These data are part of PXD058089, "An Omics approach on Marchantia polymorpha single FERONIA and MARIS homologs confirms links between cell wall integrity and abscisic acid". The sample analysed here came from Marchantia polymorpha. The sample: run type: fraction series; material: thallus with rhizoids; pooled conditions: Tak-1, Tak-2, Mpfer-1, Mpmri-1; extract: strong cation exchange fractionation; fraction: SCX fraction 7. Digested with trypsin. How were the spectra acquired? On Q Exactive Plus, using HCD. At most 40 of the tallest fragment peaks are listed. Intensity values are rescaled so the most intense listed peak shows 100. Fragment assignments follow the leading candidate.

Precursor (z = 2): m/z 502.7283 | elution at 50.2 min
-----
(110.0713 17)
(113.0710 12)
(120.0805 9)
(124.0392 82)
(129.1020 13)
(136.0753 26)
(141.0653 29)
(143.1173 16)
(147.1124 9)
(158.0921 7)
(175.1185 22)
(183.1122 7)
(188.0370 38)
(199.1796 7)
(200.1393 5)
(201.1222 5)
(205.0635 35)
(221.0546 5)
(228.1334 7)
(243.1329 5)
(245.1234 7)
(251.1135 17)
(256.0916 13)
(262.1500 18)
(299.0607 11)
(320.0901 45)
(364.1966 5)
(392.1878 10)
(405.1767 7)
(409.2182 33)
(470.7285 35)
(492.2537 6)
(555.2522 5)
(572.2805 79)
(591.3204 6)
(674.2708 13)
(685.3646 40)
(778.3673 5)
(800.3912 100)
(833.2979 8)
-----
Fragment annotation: y1 175.12, y2 262.15, y3 409.22, y4 572.28, y5 685.36, y6 800.39, b2 205.06, b3 320.09, y1-NH3 158.09, y2-NH3 245.12, y3-NH3 392.19, y4-NH3 555.25, b2-CH4SO 141.07, b3-CH4SO 256.09, p-CH4SO²⁺ 470.73, imm(F) 120.08, imm(Y) 136.08
Top candidate: GM[Oxidation]DLYFSR - near certain
Mods: oxidation on M2
Elemental formula: C44H65N11O14S
Error: -1.3 ppm
Protein: Peptidase M1 leukotriene A4 hydrolase/aminopeptidase C-terminal domain-containing protein (AXG93_3102s1340, A0A176W8A8)
Position in protein: 567-574
Measured neutral mass: 1003.442 Da
Order taken from the database: G1-M2